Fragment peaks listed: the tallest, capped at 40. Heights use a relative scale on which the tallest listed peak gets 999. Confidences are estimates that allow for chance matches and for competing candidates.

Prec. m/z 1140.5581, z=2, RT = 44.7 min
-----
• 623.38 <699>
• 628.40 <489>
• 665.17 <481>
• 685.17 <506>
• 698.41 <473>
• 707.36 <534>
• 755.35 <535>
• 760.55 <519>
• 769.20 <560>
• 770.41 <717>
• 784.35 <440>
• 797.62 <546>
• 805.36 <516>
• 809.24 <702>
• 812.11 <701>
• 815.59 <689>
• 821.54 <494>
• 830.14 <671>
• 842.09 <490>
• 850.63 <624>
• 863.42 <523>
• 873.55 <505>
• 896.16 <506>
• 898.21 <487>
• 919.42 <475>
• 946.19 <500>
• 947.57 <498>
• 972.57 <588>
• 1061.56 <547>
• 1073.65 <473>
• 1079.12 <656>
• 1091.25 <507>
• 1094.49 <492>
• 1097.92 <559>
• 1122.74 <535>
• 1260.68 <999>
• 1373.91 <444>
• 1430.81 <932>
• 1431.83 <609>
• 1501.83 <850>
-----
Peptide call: NM[+15.9949]VN[+0.9840]ATMAGLAELTTVEEVAAK [35%]; alternatively N[+0.9840]M[+15.9949]VNATMAGLAELTTVEEVAAK [15%]; alternatively N[+0.9840]MVNATM[+15.9949]AGLAELTTVEEVAAK [15%]; alternatively none of these [35%]
Peak identities (first sequence):
* 1260.68 = y12
* 1430.81 = y14
* 1501.83 = y15
* 1431.83 = y14 isotope
* 947.57 = y9
* 1373.91 = y13

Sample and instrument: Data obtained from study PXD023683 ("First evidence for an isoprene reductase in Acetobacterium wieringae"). Sample details: organism: enrichment culture (Acetobacterium wieringae and Comamonas sp.); material: cells; medium: H2/bicarbonate minimal medium; treatment: no isoprene; time: 10 days. Protein cleavage by trypsin. Spectra were acquired by HCD fragmentation; the instrument was Orbitrap Fusion Lumos. Fragment tolerance: 0.5 m/z.